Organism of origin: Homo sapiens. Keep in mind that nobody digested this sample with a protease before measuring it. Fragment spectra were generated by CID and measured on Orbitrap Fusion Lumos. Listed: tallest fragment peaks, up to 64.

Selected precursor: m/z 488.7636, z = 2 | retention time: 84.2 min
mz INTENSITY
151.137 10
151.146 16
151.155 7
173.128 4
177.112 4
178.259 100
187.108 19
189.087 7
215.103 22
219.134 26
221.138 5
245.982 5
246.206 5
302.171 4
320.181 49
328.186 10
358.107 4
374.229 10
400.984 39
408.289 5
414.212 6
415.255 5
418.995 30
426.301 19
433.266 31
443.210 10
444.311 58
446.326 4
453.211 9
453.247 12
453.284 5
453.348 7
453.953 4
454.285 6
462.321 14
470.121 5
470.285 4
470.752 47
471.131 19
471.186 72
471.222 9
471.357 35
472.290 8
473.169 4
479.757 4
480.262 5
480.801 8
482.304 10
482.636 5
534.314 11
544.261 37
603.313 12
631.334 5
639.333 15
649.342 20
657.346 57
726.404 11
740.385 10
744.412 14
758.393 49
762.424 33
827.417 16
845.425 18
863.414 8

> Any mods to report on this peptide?
Modifications to report: none.

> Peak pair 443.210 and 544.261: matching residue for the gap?
The distance between the peaks is 101.051, which fits the residue mass of threonine (T), 101.048.

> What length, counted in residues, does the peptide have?
Length: 9 residues.

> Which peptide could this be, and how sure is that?
DVIDTLTSL
Conf.: 0.99

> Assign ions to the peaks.
mz,ion
187.108,a2+
189.087,int. TS
215.103,b2+
219.134,y2+
302.171,y3-H2O+
320.181,y3+
328.186,b3+
415.255,y4-H2O+
433.266,y4+
443.210,b4+
479.757,parent-H2O++
480.262,parent-H2O++ M+1
534.314,y5+
544.261,b5+
631.334,y6-H2O+
639.333,b6-H2O+
649.342,y6+
657.346,b6+
740.385,b7-H2O+
744.412,y7-H2O+
758.393,b7+
762.424,y7+
827.417,b8-H2O+
845.425,b8+

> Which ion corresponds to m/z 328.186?
The identity of the m/z 328.186 peak is b3+: the first 3 residues (DVI), charge 1+.

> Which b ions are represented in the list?
b2, b3, b4, b5, b6, b7 and b8.

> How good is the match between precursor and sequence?
The calculated m/z comes out at 488.7635, for an error of +0.2 ppm.

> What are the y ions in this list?
y2, y3, y4, y5, y6 and y7.